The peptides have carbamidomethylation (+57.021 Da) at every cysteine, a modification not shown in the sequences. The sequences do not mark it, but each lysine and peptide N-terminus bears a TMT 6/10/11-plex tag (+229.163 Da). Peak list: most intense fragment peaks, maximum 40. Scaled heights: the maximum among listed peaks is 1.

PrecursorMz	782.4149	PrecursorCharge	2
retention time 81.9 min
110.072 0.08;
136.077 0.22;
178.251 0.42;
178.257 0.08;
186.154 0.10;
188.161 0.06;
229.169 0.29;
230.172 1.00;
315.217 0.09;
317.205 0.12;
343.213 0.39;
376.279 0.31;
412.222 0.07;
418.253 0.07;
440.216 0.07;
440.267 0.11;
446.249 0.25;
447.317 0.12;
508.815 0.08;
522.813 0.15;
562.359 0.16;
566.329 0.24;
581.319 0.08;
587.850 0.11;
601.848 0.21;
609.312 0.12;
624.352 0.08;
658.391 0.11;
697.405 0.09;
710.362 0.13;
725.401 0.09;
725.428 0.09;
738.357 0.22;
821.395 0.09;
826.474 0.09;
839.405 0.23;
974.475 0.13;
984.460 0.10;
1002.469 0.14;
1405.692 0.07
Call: SEYETYWK (high, 99%)
Modifications: only the fixed ones; Bonds covered: 7 of 7; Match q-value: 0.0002; From protein: D-lactate dehydrogenase (cytochrome) (Dhaf_3228, B8G1J4); Taxon: Desulfitobacterium hafniense; Observed mass: 1562.815 Da; Order taken from the database: none
Ions assigned: 376.279 is y1; 562.359 is y2; 725.428 is y3; 826.474 is y4; 317.205 is b1; 446.249 is b2; 609.312 is b3; 738.357 is b4; 839.405 is b5; 1002.469 is b6; 821.395 is b5-H2O; 984.460 is b6-H2O; 418.253 is a2; 581.319 is a3; 710.362 is a4; 974.475 is a6; 136.077 is Imm-Y; 230.172 is cleaved tag

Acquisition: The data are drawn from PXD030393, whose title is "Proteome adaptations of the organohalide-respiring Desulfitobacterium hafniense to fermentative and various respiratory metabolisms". Taxon: Desulfitobacterium hafniense DCB-2. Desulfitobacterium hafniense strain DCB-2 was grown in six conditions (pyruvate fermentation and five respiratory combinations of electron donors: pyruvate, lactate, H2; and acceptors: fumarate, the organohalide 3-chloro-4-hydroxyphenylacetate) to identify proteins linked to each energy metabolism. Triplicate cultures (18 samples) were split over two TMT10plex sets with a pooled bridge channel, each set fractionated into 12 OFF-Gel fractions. Sample conditions: strain: DCB-2; material: cells; extract: OFF-Gel peptide fraction; fraction: 02. Digestion of the proteins employed trypsin. Spectra from Orbitrap Fusion Lumos, fragmentation method HCD.